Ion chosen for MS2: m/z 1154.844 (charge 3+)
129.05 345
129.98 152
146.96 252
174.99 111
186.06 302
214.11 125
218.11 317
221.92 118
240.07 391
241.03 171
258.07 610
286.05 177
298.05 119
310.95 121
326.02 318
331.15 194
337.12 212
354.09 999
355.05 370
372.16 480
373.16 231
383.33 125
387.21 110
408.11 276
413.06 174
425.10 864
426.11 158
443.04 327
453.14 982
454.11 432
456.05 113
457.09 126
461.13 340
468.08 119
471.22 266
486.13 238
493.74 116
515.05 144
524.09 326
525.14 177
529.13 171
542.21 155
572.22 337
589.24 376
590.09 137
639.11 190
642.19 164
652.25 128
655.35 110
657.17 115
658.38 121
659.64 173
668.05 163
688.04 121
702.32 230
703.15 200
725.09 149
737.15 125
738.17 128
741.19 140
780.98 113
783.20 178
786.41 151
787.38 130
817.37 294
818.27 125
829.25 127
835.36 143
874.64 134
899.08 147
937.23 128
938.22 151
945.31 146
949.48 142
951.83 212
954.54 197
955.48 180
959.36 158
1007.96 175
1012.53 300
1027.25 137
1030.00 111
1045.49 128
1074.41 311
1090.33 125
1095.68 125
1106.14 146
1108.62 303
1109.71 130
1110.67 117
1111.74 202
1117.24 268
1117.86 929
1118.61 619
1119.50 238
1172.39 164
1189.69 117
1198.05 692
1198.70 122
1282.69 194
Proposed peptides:
#1 EQNVADELGLC[Carbamidomethyl]PLDMDSQEEDEKDIQGGEAK 99%
Mods: carbamidomethylation on C11
Intensity explained: 36%
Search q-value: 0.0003
Species: Drosophila melanogaster
Neutral mass: 3461.510 Da
Marked peaks:
146.96	y1
218.11	y2
461.13	y5
589.24	y6
702.32	y7
817.37	y8
1074.41	y10
1012.53	y18++
1117.86	y20++
1282.69	y23++
258.07	b2
372.16	b3
471.22	b4
542.21	b5
657.17	b6
129.05	y1-H2O
572.22	y6-NH3
240.07	b2-H2O
354.09	b3-H2O
453.14	b4-H2O
590.09	y6 iso1
818.27	y8 iso1

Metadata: Species in the dataset: Drosophila melanogaster and Homo sapiens. enzyme=trypsin. Analysis was carried out on Orbitrap Fusion. Fragment tolerance: 0.5 m/z.